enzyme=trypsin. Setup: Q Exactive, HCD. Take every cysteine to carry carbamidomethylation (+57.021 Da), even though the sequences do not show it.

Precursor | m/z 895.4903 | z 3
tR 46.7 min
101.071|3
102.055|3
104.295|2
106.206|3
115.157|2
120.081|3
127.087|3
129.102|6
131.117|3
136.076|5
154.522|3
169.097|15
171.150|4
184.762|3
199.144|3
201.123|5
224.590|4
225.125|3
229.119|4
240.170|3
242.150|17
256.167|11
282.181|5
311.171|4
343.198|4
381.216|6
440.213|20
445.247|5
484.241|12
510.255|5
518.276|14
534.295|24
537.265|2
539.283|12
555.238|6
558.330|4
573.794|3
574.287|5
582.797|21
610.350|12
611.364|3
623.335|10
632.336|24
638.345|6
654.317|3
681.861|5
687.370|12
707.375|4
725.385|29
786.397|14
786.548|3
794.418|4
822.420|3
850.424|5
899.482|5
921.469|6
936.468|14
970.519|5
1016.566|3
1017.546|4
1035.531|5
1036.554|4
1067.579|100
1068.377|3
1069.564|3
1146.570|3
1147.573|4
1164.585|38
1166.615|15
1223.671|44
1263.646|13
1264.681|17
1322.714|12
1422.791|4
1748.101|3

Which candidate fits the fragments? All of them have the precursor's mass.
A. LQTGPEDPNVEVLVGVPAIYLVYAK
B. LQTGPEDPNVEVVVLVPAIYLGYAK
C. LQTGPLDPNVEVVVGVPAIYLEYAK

Option C: LQTGPLDPNVEVVVGVPAIYLEYAK. Counting the matched b and y ions gives 3 for A, 3 for B and 19 for C.

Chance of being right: 99%
Fragment matches: 101.071 immonium Q, 102.055 immonium E, 129.102 y1-H2O, 136.076 immonium Y, 169.097 PA internal, 171.150 VV-CO internal, 199.144 VV internal, 201.123 y2-NH3, 225.125 b2-NH3, 229.119 LD internal, 242.150 b2, 256.167 VVG internal, 282.181 PAI internal, 311.171 PNV internal, 343.198 b3, 381.216 y3, 440.213 LDPN internal, 510.255 y4, 534.295 y9++, 537.265 PLDPN internal, 539.283 PNVEV internal, 558.330 PAIYL internal, 610.350 b6, 623.335 y5, 638.345 PNVEVV internal, 687.370 PAIYLE internal, 707.375 b7-H2O, 725.385 b7, 786.397 y6, 822.420 b8, 899.482 y7, 936.468 b9, 970.519 y8, 1017.546 b10-H2O, 1035.531 b10, 1067.579 y9, 1146.570 b11-H2O, 1147.573 b11-NH3, 1164.585 b11, 1223.671 y11, 1263.646 b12, 1322.714 y12